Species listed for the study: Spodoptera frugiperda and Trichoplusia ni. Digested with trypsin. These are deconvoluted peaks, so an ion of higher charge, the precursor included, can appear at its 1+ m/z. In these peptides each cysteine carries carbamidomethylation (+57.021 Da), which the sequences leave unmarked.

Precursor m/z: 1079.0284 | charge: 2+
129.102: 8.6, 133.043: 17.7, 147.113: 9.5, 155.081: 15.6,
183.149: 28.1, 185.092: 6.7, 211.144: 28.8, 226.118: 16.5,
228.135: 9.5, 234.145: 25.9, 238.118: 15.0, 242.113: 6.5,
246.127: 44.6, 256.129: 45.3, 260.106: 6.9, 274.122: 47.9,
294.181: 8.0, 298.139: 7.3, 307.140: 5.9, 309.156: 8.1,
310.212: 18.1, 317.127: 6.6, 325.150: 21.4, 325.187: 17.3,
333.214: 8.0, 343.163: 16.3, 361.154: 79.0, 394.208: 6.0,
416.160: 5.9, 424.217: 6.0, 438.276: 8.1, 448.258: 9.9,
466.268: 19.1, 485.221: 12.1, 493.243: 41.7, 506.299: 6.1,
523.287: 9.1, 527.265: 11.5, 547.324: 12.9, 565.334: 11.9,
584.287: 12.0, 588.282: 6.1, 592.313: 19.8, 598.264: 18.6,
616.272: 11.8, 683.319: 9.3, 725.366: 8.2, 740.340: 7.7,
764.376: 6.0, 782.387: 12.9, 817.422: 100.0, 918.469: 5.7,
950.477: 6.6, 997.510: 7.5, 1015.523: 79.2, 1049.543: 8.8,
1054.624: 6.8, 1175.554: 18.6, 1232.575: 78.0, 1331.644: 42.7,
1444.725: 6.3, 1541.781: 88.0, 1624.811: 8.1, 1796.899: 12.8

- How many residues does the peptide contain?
  Length: 20 residues.

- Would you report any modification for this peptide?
  No, nothing to report.

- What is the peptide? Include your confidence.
  #1 CLSPGTPIVGCPTPQVCVSK, almost certain

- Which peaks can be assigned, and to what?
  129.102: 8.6 y1-18, 133.043: 17.7 a1, 147.113: 9.5 y1, 155.081: 15.6 int PG,
183.149: 28.1 int PI-28, 185.092: 6.7 int SP, 211.144: 28.8 int PI, 226.118: 16.5 int PQ,
228.135: 9.5 int QV, 234.145: 25.9 y2, 238.118: 15.0 int PGT-18, 242.113: 6.5 int SPG,
246.127: 44.6 a2, 256.129: 45.3 int PGT, 260.106: 6.9 int VC, 274.122: 47.9 b2,
294.181: 8.0 ?, 298.139: 7.3 ?, 307.140: 5.9 ?, 309.156: 8.1 ?,
310.212: 18.1 int PIV, 317.127: 6.6 int VGC, 325.150: 21.4 ?, 325.187: 17.3 int PQV,
333.214: 8.0 y3, 343.163: 16.3 int SPGT, 361.154: 79.0 b3, 394.208: 6.0 ?,
416.160: 5.9 int GCPT, 424.217: 6.0 int PTPQ, 438.276: 8.1 ?, 448.258: 9.9 ?,
466.268: 19.1 int PGTPI, 485.221: 12.1 int PQVC, 493.243: 41.7 y4, 506.299: 6.1 ?,
523.287: 9.1 int PTPQV, 527.265: 11.5 int PIVGC, 547.324: 12.9 ?, 565.334: 11.9 int PGTPIV,
584.287: 12.0 int PQVCV, 588.282: 6.1 y10^2, 592.313: 19.8 y5, 598.264: 18.6 b6-18,
616.272: 11.8 b6, 683.319: 9.3 int PTPQVC, 725.366: 8.2 ?, 740.340: 7.7 ?,
764.376: 6.0 ?, 782.387: 12.9 ?, 817.422: 100.0 y7, 918.469: 5.7 y8,
950.477: 6.6 ?, 997.510: 7.5 y9-18, 1015.523: 79.2 y9, 1049.543: 8.8 ?,
1054.624: 6.8 ?, 1175.554: 18.6 y10, 1232.575: 78.0 y11, 1331.644: 42.7 y12,
1444.725: 6.3 y13, 1541.781: 88.0 y14, 1624.811: 8.1 y15-18, 1796.899: 12.8 y17